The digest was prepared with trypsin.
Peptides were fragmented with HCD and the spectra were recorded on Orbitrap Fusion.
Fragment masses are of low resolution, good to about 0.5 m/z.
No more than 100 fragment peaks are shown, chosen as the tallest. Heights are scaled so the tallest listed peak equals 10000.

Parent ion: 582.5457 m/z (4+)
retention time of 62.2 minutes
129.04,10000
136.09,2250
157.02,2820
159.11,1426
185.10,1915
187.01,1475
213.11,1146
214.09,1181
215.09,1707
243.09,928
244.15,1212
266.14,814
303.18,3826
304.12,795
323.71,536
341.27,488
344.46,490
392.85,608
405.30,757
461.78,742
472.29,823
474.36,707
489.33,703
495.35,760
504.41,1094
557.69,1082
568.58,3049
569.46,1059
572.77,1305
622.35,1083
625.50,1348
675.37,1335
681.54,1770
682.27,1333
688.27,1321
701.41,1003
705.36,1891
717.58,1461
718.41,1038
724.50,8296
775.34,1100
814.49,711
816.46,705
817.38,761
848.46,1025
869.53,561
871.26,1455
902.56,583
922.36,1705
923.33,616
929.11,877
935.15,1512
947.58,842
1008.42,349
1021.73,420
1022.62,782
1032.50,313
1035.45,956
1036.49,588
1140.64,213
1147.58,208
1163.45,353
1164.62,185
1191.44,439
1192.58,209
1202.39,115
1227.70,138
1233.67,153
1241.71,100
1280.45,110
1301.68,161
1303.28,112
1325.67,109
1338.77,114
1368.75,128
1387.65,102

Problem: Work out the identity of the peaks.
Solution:
303.18: y2
266.14: y4^2
323.71: y5^2
775.34: y6
922.36: y7
461.78: y7^2
1035.45: y8
1163.45: y9
557.69: y13^3
929.11: y15^2
705.36: y18^3
724.50: y19^3
157.02: b2
214.09: b3
1147.58: b12-17
129.04: a2
923.33: y7 iso1
1036.49: y8 iso1

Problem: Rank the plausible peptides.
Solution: GVGAGEADKEIHQIFEDLDKR - secure

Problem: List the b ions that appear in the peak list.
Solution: b2 and b3.

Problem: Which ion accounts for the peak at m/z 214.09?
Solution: At m/z 214.09: b3, corresponding to the first 3 residues (GVG), charge 1+.

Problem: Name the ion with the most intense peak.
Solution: That peak, m/z 129.04, is a2: the first 2 residues (GV), charge 1+, minus CO.